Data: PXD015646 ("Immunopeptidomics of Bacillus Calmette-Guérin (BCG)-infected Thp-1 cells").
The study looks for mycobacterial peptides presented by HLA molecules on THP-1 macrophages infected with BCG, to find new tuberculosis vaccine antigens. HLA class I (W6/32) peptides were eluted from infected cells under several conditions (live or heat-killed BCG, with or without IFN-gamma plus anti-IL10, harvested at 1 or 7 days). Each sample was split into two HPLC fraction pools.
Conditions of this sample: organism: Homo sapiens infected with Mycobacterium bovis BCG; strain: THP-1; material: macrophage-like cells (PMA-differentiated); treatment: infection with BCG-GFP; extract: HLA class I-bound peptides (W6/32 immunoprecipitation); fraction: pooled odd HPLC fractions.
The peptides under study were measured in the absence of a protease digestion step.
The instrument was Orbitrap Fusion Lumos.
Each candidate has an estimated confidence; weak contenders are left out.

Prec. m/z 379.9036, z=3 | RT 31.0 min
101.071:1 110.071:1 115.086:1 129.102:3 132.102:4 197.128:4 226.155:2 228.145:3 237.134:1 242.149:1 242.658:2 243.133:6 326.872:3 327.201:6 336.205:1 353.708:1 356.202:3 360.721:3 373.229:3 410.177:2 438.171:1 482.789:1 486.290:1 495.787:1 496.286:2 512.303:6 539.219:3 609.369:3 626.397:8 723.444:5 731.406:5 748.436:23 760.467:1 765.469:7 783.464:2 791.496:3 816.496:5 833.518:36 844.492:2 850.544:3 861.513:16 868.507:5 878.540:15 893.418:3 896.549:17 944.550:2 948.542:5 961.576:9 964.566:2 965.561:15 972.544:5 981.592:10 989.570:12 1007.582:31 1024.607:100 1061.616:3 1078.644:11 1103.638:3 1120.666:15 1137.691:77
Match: RAQRPRLQL, probability 0.99
Elemental formula: C48H88N20O12
Mass error: -0.1 ppm
Share of listed intensity explained: 36%
Bond coverage: 6 of 8
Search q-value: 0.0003
Source protein: Eukaryotic translation initiation factor 4H (EIF4H, Q15056)
Protein positions: 205-213
Measured neutral mass: 1136.689 Da
Ion assignments:
ion	m/z
imm. Q	101.07
y1	132.10
b2	228.15
y2-H2O	242.15
y2-NH3	243.13
b3	356.20
y8-NH3++	482.79
b4	512.30
y5	626.40
b6-NH3	748.44
a7	850.54
b7-NH3	861.51
b7	878.54
y8-NH3	964.57
y8	981.59
b8-NH3	989.57
precursor	1137.69